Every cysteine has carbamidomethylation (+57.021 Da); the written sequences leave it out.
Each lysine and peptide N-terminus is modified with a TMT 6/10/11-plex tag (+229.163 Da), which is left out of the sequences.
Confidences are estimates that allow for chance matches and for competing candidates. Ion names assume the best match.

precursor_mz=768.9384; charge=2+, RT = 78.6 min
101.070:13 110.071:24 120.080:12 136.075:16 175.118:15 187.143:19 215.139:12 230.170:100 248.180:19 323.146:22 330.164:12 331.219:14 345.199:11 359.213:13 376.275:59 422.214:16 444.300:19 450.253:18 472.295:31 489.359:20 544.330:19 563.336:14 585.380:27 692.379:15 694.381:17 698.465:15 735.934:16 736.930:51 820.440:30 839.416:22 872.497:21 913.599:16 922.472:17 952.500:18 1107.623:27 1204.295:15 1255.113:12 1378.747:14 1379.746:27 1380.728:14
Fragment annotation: 230.170 whole tag | 376.275 y1 | 472.295 b2 | 585.380 b3 | 839.416 y5 | 444.300 a2 | 952.500 y6 | 698.465 b4 | 331.219 a1 | 359.213 b1
Ranking: {"ELILSSCEK": "99%"}
Monoisotopic mass: 1535.8635 Da; Precursor error: -0.8 ppm; Share of listed intensity explained: 36%; Bond coverage: 5 of 8; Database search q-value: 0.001; Precursor neutral mass: 1535.862 Da; Order taken from the database: S5-E8

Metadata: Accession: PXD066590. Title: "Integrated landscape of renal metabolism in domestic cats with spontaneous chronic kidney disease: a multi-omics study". Material from Felis catus was analysed. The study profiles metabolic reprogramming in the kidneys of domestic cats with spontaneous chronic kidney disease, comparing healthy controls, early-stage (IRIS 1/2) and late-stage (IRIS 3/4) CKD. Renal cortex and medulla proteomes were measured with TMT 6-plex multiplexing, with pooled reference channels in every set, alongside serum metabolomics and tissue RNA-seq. The sample: material: kidney cortex. The proteins had been digested by trypsin. MS used: Orbitrap Fusion Lumos.